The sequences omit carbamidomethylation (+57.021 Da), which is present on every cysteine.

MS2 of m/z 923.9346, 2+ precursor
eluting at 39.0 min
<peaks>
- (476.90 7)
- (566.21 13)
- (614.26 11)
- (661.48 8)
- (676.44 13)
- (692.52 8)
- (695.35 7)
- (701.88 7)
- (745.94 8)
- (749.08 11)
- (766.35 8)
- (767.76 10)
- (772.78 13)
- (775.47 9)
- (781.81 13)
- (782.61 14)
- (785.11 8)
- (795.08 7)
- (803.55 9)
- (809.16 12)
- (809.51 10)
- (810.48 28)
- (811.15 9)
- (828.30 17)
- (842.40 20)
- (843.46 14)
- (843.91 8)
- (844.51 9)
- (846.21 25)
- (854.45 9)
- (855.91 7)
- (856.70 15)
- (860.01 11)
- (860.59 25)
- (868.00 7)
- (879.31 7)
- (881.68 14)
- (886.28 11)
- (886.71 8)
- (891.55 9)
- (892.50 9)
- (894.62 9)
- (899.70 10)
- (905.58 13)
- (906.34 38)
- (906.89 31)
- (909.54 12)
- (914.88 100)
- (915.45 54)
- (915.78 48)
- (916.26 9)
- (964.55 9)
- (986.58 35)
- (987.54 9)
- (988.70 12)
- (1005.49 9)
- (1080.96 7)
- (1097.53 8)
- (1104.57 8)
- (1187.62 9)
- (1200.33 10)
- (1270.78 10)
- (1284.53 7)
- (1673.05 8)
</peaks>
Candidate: GVEGFSGGGIGSPMHQSSR, fairly high, 90%
Modifications: none
Precursor mass error: +6.4 ppm
Bonds covered: 5 of 18
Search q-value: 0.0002
Residues the ladder does not order: G1-V2, E3-S6, G7-I10, G11-S12, P13-M14, H15-R19
Annotation:
* 914.88 = p-H2O^2+
* 986.58 = y9
* 846.21 = y17^2+
* 842.40 = y7
* 614.26 = y5
* 1270.78 = y13
* 1005.49 = b12

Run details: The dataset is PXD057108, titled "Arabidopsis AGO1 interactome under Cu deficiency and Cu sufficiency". Source organism: Arabidopsis thaliana. Sample conditions: strain: Col-0; material: seedlings; time: 12 days growth; extract: Strep-Tactin affinity purification of TST-AGO1 complexes. The proteins were cleaved with trypsin. Data were collected with CID fragmentation on Orbitrap Fusion. Fragment masses are of low resolution, good to about 0.5 m/z.